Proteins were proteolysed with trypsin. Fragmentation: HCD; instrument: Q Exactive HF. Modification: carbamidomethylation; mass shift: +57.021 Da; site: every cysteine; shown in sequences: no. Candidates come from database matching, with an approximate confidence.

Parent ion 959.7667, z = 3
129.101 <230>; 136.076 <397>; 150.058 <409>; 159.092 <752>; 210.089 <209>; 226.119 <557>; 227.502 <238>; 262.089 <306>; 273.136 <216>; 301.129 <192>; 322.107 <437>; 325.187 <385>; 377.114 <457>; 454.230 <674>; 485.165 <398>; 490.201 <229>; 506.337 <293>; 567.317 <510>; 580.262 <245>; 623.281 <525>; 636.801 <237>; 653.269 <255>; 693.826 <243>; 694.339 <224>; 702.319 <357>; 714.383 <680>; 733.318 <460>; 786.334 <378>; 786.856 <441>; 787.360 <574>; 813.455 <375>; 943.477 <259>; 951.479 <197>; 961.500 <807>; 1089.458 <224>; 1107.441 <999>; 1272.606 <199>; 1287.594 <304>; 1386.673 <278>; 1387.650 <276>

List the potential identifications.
{"TCDIKDPSQNINWVVPEGGGGPAYN(deam)GM": "95%"}

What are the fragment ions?
y12 at 1107.441, imm(W) at 159.092, b13^2 13C at 787.360, int. GPA at 226.119, b6 at 733.318, b3 at 377.114, b13^2 at 786.856, y3 at 322.107, y1 at 150.058, y4 at 485.165, imm(Y) at 136.076, b2 at 262.089, y6 at 653.269, b10^2 at 580.262, b12^2 at 693.826, b11^2 at 636.801, b4 at 490.201, int. NW-28 at 273.136, b11 at 1272.606, int. NW at 301.129

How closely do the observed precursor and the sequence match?
Calculated m/z 959.7655 implies an error of +1.3 ppm.